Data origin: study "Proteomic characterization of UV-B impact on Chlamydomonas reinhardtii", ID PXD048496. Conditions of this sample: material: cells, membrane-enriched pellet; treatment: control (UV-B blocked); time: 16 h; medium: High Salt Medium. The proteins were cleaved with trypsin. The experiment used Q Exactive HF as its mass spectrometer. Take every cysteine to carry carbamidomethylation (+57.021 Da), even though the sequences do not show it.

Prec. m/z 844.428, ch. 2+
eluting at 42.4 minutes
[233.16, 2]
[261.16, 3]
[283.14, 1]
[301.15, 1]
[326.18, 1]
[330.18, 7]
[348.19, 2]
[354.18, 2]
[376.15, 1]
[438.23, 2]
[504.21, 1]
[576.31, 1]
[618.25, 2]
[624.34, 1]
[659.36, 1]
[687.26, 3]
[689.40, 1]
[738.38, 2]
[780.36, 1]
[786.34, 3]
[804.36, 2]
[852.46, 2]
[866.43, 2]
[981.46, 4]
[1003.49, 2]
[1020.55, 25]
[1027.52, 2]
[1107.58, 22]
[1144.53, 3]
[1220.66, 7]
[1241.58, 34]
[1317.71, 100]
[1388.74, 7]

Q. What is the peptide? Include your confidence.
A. FLSVPYDQNSVYAGK
Estimated probability: 0.90

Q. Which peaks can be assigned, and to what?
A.
ion	m/z
a(2)	233.16
b(2)	261.16
int NSV-H2O	283.14
int NSV	301.15
b(3)-H2O	330.18
b(3)	348.19
int PYD	376.15
y(4)	438.23
int PYDQ	504.21
int PYDQN	618.25
y(6)	624.34
y(7)	738.38
y(8)	866.43
y(9)	981.46
y(10)	1144.53
y(11)	1241.58

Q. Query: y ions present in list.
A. y4, y6, y7, y8, y9, y10 and y11.

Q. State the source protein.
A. Starch synthase, chloroplastic/amyloplastic (CHLRE_17g721500v5, A0A2K3CQC6), residues 366 to 380 (other genes whose proteins hold it: 1).

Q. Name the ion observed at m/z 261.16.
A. The peak at m/z 261.16 comes from b(2), that is, the first 2 residues (FL), charge 1+.